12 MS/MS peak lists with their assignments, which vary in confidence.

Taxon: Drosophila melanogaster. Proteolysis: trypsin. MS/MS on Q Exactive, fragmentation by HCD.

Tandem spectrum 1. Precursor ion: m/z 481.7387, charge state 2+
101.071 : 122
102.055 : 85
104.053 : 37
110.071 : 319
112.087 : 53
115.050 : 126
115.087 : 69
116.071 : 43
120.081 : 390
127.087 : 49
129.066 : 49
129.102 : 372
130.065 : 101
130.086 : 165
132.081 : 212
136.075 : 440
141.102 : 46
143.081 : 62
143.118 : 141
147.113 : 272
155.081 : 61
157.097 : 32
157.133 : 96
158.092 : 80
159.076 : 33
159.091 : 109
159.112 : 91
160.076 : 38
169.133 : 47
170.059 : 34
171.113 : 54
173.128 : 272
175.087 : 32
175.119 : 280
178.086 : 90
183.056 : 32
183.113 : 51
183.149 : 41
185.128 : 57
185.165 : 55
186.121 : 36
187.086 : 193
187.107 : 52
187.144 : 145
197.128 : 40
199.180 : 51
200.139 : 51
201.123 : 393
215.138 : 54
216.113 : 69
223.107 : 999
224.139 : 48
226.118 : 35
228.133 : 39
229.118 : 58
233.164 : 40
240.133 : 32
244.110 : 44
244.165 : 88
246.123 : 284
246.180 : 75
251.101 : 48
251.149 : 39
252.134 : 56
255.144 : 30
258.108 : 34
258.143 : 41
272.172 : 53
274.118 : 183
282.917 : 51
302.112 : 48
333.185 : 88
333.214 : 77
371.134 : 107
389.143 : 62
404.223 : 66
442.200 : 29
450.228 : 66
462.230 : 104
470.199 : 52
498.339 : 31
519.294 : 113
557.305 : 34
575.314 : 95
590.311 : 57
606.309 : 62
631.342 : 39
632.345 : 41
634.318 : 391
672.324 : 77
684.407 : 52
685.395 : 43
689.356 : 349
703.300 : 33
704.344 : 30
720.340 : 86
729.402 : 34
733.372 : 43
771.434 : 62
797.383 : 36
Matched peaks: 175.119 = y1+ | 333.185 = y3+ | 462.230 = y4+ | 575.314 = y5+ | 689.356 = y6+ | 274.118 = b2+ | 158.092 = y1-NH3+ | 223.107 = y4-NH3++ | 557.305 = y5-H2O+ | 672.324 = y6-NH3+ | 371.134 = b3-NH3+ | 246.123 = a2+ | 102.055 = immonium E | 112.087 = immonium R-NH3 | 159.091 = immonium W
Sequence: SWNLEGTR, secure, 98%

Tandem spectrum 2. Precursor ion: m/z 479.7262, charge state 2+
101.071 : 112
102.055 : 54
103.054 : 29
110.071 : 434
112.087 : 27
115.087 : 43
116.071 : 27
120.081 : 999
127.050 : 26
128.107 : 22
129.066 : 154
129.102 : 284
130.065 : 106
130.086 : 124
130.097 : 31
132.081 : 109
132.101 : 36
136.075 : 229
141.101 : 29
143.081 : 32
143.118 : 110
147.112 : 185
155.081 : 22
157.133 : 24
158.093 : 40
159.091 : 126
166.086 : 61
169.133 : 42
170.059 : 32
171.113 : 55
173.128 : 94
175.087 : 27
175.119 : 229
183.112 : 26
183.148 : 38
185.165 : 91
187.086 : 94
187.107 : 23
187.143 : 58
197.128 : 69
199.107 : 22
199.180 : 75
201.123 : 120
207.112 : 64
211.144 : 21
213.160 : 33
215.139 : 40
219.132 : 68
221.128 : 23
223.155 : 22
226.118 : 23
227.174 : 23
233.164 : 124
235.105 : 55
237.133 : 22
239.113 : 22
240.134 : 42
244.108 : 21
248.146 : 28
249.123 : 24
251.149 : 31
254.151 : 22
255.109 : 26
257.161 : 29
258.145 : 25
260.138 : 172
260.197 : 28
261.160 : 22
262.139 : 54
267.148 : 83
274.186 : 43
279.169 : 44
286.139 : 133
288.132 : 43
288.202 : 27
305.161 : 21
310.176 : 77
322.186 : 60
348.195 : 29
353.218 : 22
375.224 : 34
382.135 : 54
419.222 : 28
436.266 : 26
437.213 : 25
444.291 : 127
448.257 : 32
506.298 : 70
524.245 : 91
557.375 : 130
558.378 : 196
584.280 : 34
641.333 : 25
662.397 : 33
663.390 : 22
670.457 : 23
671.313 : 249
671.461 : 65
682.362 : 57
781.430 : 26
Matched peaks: 166.086 = y1+ | 322.186 = y2+ | 437.213 = y3+ | 584.280 = y4+ | 671.313 = y5+ | 288.132 = b2+ | 305.161 = y2-NH3+ | 260.138 = a2+ | 112.087 = immonium R-NH3 | 120.081 = immonium F | 159.091 = immonium W
Sequence: TWSFDRF, favoured, 75%; alternatively another sequence or form, outside chance, 25%

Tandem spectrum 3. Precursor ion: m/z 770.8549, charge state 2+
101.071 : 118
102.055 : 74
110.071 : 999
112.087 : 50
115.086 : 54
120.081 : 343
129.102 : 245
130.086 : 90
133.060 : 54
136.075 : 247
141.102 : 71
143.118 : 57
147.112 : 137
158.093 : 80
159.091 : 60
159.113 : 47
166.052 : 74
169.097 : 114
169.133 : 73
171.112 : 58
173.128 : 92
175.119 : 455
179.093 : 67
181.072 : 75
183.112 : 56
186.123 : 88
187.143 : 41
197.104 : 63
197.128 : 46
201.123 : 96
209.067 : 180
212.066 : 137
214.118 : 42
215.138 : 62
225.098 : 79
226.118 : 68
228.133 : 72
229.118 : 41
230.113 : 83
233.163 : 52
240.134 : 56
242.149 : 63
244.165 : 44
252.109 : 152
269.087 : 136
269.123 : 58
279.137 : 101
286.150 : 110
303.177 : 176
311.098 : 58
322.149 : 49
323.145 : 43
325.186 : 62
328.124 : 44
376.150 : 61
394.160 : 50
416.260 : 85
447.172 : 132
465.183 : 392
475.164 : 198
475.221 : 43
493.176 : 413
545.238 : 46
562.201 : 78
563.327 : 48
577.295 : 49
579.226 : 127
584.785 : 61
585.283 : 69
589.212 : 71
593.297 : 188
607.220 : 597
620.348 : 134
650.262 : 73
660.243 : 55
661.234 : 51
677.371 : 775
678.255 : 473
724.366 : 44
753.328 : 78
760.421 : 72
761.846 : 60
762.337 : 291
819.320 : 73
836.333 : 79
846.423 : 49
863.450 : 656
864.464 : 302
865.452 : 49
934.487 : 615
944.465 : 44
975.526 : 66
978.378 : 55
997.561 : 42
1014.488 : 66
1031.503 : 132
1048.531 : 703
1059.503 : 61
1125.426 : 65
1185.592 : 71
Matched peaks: 175.119 = y1+ | 303.177 = y2+ | 416.260 = y3+ | 563.327 = y4+ | 620.348 = y5+ | 677.371 = y6+ | 863.450 = y7+ | 934.487 = y8+ | 1048.531 = y9+ | 1185.592 = y10+ | 593.297 = y10++ | 212.066 = b2+ | 269.087 = b3+ | 493.176 = b5+ | 607.220 = b6+ | 678.255 = b7+ | 978.378 = b10+ | 158.093 = y1-NH3+ | 286.150 = y2-NH3+ | 846.423 = y7-NH3+ | 1031.503 = y9-NH3+ | 584.785 = y10-NH3++ | 475.164 = b5-H2O+ | 589.212 = b6-H2O+ | 660.243 = b7-H2O+ | 661.234 = b7-NH3+ | 465.183 = a5+ | 579.226 = a6+ | 650.262 = a7+ | 761.846 = prec-H2O++ | 762.337 = prec-NH3++ | 197.104 = int(SH-CO) | 225.098 = int(SH) | 242.149 = int(IQ) | 252.109 = int(HN) | 323.145 = int(HNA) | 101.071 = immonium Q | 110.071 = immonium H | 112.087 = immonium R-NH3 | 120.081 = immonium F | 159.091 = immonium W | 585.283 = y10-NH3++ isotope
Sequence: N(-17.03)NGSHNAWGGFIQR, outside chance, 35%; alternatively NN(-17.03)GSHNAWGGFIQR, outside chance, 35%; alternatively another sequence or form, outside chance, 30%
Positional isomers that this scan does not fully resolve.

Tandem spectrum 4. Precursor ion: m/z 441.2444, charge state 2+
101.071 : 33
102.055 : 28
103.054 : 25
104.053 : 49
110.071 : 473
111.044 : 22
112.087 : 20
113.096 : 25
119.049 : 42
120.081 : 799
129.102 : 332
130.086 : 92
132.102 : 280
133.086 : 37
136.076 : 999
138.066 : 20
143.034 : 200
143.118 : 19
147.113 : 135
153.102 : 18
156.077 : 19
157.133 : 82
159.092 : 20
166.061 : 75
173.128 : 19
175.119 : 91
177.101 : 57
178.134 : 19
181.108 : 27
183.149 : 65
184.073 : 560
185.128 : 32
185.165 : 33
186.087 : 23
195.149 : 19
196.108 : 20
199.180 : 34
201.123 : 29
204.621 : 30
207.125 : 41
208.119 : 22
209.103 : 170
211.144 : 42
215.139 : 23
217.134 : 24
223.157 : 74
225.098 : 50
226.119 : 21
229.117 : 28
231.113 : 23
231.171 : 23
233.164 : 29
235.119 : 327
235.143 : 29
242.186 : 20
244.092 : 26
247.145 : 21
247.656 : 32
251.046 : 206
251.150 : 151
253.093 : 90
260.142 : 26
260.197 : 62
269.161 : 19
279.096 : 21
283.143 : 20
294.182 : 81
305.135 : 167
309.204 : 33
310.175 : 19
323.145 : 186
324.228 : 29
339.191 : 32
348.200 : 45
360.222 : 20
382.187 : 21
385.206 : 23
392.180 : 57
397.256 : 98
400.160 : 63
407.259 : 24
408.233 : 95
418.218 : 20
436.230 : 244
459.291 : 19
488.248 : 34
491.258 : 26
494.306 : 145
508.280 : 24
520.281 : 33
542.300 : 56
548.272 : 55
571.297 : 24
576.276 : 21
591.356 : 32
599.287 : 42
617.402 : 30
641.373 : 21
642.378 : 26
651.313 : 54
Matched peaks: none
Sequence: no reliable match

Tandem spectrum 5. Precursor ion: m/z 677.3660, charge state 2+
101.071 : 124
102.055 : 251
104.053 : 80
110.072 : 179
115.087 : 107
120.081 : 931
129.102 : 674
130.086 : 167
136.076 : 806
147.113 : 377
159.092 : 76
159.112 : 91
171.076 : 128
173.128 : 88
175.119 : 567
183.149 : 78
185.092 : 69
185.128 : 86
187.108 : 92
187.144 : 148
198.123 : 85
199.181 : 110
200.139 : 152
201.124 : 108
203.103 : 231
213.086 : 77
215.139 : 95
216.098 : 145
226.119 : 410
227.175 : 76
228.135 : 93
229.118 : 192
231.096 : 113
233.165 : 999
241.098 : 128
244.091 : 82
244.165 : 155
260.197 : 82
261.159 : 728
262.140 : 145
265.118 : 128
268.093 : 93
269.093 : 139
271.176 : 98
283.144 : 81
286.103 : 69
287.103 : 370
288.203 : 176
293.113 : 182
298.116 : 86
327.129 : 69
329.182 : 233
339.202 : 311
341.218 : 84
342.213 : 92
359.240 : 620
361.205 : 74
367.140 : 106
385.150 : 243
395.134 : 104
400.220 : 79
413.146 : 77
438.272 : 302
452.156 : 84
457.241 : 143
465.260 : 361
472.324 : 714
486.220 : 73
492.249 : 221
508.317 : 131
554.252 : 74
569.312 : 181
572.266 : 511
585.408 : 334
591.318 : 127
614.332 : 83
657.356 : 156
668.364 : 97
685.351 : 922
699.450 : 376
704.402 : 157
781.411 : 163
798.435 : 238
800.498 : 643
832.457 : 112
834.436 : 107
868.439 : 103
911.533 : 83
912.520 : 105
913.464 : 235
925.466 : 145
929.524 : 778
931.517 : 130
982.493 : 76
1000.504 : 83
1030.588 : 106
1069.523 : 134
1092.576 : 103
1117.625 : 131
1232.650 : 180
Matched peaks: 147.113 = y1+ | 262.140 = y2+ | 361.205 = y3+ | 492.249 = y4+ | 591.318 = y5+ | 704.402 = y6+ | 832.457 = y7+ | 465.260 = y8++ | 1092.576 = y9+ | 261.159 = b2+ | 129.102 = y1-H2O+ | 130.086 = y1-NH3+ | 233.165 = a2+ | 339.202 = int(PQL) | 341.218 = int(QLV) | 438.272 = int(PQLV) | 569.312 = int(PQLVM) | 101.071 = immonium Q | 104.053 = immonium M | 120.081 = immonium F | 136.076 = immonium Y
Sequence: IFYPQLVMVDK isolated at M+1, probable, 90%

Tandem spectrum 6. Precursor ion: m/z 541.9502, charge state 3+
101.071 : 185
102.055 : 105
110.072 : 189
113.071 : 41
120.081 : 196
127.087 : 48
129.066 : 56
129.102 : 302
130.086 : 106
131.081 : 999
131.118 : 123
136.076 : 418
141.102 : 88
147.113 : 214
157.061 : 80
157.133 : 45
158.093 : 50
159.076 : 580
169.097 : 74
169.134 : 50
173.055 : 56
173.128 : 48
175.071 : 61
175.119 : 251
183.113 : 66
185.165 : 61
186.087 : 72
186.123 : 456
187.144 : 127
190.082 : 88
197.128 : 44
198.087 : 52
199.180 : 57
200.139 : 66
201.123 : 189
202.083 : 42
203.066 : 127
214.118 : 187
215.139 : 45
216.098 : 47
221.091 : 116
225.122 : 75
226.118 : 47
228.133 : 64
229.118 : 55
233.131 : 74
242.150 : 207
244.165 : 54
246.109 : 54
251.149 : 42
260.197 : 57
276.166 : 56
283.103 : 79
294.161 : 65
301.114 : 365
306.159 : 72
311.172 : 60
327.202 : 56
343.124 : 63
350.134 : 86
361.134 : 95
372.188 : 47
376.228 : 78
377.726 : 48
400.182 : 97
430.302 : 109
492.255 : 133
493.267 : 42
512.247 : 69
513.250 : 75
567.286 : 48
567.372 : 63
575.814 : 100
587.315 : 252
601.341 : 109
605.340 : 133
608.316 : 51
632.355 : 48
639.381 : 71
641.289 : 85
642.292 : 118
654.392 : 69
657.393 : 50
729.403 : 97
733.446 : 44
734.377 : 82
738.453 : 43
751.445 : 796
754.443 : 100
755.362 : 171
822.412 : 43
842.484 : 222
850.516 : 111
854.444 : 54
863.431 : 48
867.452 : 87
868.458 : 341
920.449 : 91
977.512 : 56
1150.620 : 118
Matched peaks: 147.113 = y1+ | 260.197 = y2+ | 187.144 = y3++ | 430.302 = y4+ | 654.392 = y6+ | 751.445 = y7+ | 376.228 = y7++ | 850.516 = y8+ | 1150.620 = y11+ | 575.814 = y11++ | 632.355 = y12++ | 159.076 = b2+ | 246.109 = b3+ | 361.134 = b4+ | 129.102 = y1-H2O+ | 130.086 = y1-NH3+ | 343.124 = b4-H2O+ | 131.081 = a2+ | 301.114 = int(N(+0.98)GQ) | 400.182 = int(N(+0.98)GQV) | 492.255 = int(PSHGL) | 605.340 = int(PSHGLL) | 101.071 = immonium Q | 110.072 = immonium H
Sequence: SASDIN(+0.98)GQVPSHGLLK, probable, 85%; alternatively another sequence or form, outside chance, 15%

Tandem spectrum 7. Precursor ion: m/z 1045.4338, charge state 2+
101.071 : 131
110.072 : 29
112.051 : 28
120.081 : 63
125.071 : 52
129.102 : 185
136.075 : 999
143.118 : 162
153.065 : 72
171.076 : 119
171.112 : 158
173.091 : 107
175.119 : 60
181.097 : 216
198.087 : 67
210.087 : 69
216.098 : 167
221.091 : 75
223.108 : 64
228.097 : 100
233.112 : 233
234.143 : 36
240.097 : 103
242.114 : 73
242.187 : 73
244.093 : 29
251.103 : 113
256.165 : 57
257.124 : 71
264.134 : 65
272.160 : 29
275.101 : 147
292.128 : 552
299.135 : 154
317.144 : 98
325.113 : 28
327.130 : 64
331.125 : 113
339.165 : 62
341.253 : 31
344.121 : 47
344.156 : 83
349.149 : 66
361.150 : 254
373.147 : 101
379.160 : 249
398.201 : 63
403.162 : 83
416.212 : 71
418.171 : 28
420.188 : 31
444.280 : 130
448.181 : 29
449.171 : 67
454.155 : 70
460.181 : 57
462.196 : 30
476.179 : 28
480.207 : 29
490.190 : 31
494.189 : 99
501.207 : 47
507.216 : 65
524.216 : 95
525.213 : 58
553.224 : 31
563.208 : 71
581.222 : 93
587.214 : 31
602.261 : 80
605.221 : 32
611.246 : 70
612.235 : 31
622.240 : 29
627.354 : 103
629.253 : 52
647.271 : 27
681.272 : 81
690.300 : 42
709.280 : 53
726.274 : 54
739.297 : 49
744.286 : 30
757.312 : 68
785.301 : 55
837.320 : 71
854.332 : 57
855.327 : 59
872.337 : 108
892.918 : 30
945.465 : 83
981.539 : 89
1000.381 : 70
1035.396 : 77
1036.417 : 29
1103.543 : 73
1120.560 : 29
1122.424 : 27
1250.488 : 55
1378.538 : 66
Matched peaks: 233.112 = y2+ | 292.128 = b2+ | 379.160 = b3+ | 629.253 = b5+ | 757.312 = b6+ | 872.337 = b7+ | 1035.396 = b8+ | 1122.424 = b9+ | 1250.488 = b10+ | 1378.538 = b11+ | 275.101 = b2-NH3+ | 361.150 = b3-H2O+ | 524.216 = b4-H2O+ | 611.246 = b5-H2O+ | 612.235 = b5-NH3+ | 739.297 = b6-H2O+ | 854.332 = b7-H2O+ | 264.134 = a2+ | 1036.417 = prec-H2O++ | 272.160 = int(TAV) | 317.144 = int(GSTA) | 331.125 = int(SQD) | 344.156 = int(SQQ) | 349.149 = int(QYG) | 420.188 = int(QQY) | 494.189 = int(YSQD) | 507.216 = int(YSQQ) | 101.071 = immonium Q | 136.075 = immonium Y
Sequence: YQSYSQDYSQQYGSTAVD, secure, 99%

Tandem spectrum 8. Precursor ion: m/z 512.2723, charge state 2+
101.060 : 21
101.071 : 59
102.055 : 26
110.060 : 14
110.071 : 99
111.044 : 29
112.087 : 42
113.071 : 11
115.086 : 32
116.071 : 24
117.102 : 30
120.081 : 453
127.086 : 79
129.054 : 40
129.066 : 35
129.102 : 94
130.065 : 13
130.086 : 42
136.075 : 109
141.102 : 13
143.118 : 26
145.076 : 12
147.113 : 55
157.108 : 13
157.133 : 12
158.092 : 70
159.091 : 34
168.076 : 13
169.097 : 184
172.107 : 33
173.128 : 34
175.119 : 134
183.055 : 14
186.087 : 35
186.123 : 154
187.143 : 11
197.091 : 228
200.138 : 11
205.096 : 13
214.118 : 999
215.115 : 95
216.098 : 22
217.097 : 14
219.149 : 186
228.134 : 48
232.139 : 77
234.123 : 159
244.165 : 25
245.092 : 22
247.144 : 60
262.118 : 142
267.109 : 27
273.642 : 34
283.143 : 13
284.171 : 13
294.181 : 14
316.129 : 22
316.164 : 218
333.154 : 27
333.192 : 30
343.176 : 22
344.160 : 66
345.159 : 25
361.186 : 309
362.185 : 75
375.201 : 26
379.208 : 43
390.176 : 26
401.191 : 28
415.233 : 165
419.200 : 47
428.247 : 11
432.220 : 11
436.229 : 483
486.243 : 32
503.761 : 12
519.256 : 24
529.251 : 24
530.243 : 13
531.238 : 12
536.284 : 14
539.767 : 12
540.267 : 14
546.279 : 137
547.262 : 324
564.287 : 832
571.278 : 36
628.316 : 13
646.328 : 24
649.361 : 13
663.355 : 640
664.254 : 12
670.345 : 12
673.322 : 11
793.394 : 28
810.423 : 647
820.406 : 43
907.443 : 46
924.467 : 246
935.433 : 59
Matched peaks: 175.119 = y1+ | 232.139 = y2+ | 379.208 = y3+ | 436.229 = y4+ | 564.287 = y5+ | 663.355 = y6+ | 810.423 = y7+ | 924.467 = y8+ | 214.118 = b2+ | 361.186 = b3+ | 157.108 = y1-H2O+ | 158.092 = y1-NH3+ | 215.115 = y2-NH3+ | 362.185 = y3-NH3+ | 419.200 = y4-NH3+ | 547.262 = y5-NH3+ | 646.328 = y6-NH3+ | 793.394 = y7-NH3+ | 907.443 = y8-NH3+ | 197.091 = b2-NH3+ | 343.176 = b3-H2O+ | 344.160 = b3-NH3+ | 186.123 = a2+ | 333.192 = a3+ | 503.761 = prec-NH3++ | 186.087 = int(QG) | 200.138 = int(VQ-CO) | 205.096 = int(GF) | 219.149 = int(FV-CO) | 228.134 = int(VQ) | 234.123 = int(NF-CO) | 247.144 = int(FV) | 262.118 = int(NF) | 333.154 = int(QGF) | 375.201 = int(FVQ) | 390.176 = int(QGFG) | 432.220 = int(FVQG) | 101.071 = immonium Q | 112.087 = immonium R-NH3 | 120.081 = immonium F
Sequence: VNFVQGFGR, secure, 99%

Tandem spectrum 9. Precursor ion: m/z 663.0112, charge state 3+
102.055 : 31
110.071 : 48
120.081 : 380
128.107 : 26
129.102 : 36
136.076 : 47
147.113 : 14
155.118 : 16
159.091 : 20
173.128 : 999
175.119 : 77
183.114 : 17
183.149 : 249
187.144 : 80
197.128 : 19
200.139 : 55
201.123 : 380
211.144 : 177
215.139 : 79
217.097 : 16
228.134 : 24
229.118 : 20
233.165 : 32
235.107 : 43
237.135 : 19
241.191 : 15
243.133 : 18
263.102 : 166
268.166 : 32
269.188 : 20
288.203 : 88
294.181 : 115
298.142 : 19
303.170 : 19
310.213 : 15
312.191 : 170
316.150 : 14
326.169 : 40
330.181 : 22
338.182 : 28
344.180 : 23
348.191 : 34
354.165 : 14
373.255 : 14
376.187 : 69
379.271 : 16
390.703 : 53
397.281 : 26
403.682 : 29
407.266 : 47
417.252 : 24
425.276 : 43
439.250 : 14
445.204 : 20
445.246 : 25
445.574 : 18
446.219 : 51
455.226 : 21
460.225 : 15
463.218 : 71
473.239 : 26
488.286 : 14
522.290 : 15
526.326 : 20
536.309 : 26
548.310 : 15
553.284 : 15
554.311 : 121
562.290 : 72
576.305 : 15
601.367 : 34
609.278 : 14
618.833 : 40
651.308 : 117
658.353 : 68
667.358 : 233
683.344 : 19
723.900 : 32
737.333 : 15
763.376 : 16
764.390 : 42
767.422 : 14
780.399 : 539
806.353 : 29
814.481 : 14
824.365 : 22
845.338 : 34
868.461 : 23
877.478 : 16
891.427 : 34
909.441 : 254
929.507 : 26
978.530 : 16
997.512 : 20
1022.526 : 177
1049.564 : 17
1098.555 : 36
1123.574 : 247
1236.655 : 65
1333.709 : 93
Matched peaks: 175.119 = y1+ | 338.182 = y2+ | 651.308 = y5+ | 764.390 = y6+ | 877.478 = y7+ | 978.530 = y8+ | 1049.564 = y9+ | 237.135 = b2+ | 609.278 = b5+ | 737.333 = b6+ | 824.365 = b7+ | 806.353 = b7-H2O+ | 403.682 = b7-H2O++ | 460.225 = b8-H2O++ | 102.055 = immonium E | 110.071 = immonium H | 136.076 = immonium Y | 159.091 = immonium W
Sequence: HVADWQSLATLLPSEYR isolated at M+1, probable, 90%

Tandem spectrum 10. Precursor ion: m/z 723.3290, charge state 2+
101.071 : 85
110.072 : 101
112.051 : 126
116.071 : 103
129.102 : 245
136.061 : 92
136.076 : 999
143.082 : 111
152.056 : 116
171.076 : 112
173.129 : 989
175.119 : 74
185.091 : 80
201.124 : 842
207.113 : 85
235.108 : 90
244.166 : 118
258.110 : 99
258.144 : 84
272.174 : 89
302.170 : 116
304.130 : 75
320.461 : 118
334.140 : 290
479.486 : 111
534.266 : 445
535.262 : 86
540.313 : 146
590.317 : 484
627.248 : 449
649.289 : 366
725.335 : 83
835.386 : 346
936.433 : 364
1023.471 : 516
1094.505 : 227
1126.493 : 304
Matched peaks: 175.119 = y1+ | 534.266 = y5+ | 649.289 = y6+ | 835.386 = y8+ | 936.433 = y9+ | 1023.471 = y10+ | 1094.505 = y11+ | 171.076 = b2-H2O+ | 334.140 = b3-H2O+ | 207.113 = int(YA-CO) | 235.108 = int(YA) | 136.076 = immonium Y
Sequence: STYASTSVN(+0.98)ANSSR, probable, 95%

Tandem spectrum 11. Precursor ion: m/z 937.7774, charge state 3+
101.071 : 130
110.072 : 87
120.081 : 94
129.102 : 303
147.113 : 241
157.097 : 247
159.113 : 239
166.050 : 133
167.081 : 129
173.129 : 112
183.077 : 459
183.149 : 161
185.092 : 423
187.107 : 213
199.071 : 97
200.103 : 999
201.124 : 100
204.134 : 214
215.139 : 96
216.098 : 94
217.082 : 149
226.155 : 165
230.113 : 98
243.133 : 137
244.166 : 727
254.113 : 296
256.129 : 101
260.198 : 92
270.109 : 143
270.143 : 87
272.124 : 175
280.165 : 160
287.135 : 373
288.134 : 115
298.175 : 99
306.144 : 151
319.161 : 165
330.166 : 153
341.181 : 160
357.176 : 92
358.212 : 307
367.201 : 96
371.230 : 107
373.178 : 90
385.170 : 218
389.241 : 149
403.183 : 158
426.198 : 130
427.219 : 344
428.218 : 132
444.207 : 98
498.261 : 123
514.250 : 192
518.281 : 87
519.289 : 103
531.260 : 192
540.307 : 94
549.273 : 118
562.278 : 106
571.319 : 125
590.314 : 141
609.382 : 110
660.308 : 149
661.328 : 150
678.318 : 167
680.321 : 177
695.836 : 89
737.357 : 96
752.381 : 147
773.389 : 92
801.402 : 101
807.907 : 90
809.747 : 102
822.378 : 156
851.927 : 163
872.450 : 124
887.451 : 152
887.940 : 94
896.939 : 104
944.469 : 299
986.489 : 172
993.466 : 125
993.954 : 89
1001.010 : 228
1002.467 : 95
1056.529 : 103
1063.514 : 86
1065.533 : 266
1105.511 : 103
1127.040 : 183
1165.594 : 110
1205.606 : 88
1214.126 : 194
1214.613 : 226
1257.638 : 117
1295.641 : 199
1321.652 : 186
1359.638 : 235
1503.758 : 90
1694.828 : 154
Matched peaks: 147.113 = y1+ | 244.166 = y2+ | 358.212 = y3+ | 571.319 = y5+ | 801.402 = y7+ | 872.450 = y8+ | 986.489 = y9+ | 562.278 = y10++ | 1321.652 = y12+ | 661.328 = y12++ | 993.466 = y18++ | 200.103 = b2+ | 287.135 = b3+ | 129.102 = y1-H2O+ | 226.155 = y2-H2O+ | 341.181 = y3-NH3+ | 428.218 = y8-NH3++ | 695.836 = y13-H3PO4++ | 1503.758 = y14-H3PO4+ | 752.381 = y14-H3PO4++ | 851.927 = y16-H3PO4++ | 887.451 = y17-H3PO4++ | 944.469 = y18-H3PO4++ | 1001.010 = y19-H3PO4++ | 1105.511 = y20-H2O++ | 1165.594 = y22-H3PO4++ | 1214.126 = y23-H3PO4++ | 1257.638 = y24-H3PO4++ | 183.077 = b2-NH3+ | 270.109 = b3-NH3+ | 254.113 = int(SPS-H2O) | 272.124 = int(SPS) | 280.165 = int(PSI-H2O) | 298.175 = int(PSI) | 330.166 = int(SIE) | 357.176 = int(EIN) | 427.219 = int(PSIE) | 444.207 = int(TENV) | 101.071 = immonium Q | 110.072 = immonium H
Sequence: AQSPSIEINAAQLS(+79.97)PTHNATENVNPK, secure, 98%

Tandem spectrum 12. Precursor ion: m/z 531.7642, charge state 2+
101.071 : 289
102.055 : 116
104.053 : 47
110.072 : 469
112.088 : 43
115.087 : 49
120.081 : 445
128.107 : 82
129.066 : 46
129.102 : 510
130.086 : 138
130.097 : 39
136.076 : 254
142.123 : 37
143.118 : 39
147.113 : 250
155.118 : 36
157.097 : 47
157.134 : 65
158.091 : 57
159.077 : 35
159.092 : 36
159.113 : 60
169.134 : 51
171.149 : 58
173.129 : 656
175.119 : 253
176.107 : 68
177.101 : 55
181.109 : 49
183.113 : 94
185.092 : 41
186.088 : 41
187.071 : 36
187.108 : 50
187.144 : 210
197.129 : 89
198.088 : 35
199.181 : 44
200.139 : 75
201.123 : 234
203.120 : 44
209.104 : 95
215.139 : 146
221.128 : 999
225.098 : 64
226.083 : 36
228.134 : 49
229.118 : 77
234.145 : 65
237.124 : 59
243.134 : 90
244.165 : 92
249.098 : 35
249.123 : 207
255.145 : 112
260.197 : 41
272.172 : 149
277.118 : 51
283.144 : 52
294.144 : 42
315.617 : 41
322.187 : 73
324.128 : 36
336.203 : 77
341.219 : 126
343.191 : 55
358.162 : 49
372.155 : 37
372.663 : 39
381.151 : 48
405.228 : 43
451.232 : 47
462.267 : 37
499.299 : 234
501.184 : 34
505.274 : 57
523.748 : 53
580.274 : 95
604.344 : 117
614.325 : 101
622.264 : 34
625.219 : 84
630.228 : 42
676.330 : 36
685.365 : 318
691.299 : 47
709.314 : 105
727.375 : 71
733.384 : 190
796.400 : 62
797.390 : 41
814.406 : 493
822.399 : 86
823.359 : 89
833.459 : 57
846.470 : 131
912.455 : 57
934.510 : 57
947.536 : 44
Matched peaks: 175.119 = y1+ | 272.172 = y2+ | 499.299 = y4+ | 614.325 = y5+ | 685.365 = y6+ | 814.406 = y7+ | 249.123 = b2+ | 158.091 = y1-NH3+ | 255.145 = y2-NH3+ | 796.400 = y7-H2O+ | 221.128 = a2+ | 102.055 = immonium E | 112.088 = immonium R-NH3 | 120.081 = immonium F
Sequence: TFEAN(+0.98)NLPR, secure, 98%